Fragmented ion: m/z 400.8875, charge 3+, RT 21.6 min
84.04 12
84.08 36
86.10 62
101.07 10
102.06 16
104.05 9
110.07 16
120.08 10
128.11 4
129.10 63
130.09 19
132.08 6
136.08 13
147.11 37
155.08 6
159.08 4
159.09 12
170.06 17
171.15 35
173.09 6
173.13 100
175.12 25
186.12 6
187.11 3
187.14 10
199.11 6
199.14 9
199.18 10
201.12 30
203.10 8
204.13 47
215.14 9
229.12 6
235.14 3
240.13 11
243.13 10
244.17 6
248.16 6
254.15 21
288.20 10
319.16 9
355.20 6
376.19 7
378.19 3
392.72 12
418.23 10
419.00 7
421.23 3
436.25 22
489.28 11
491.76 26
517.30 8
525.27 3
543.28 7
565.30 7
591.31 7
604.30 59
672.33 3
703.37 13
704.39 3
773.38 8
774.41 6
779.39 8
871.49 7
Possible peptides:
* TVEPEKVVDGK	almost certain, 99%
Explained intensity: 46%
Cleavages seen: 7 of 10
Protein match: ATP-dependent (S)-NAD(P)H-hydrate dehydratase (100120400, A0A7M7PZB0)
Residues: 198-208
Measured neutral mass: 1199.641 Da
Residues whose order the peaks leave open: T1-V2, P4-K6
Peak labels: y1 at 147.11 | y2 at 204.13 | y3 at 319.16 | y4 at 418.23 | y5 at 517.30 | y8 at 871.49 | y8++ at 436.25 | b2 at 201.12 | y1-H2O at 129.10 | y1-NH3 at 130.09 | y2-H2O at 186.12 | y2-NH3 at 187.11 | y9-H2O++ at 491.76 | a2 at 173.13 | internal PEK at 355.20 | Imm-E-H2O at 84.04 | Imm-K-NH3 at 84.08 | Imm-E at 102.06

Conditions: The sample under study is from Nasonia vitripennis. Digest: trypsin. Data acquired on Q Exactive HF.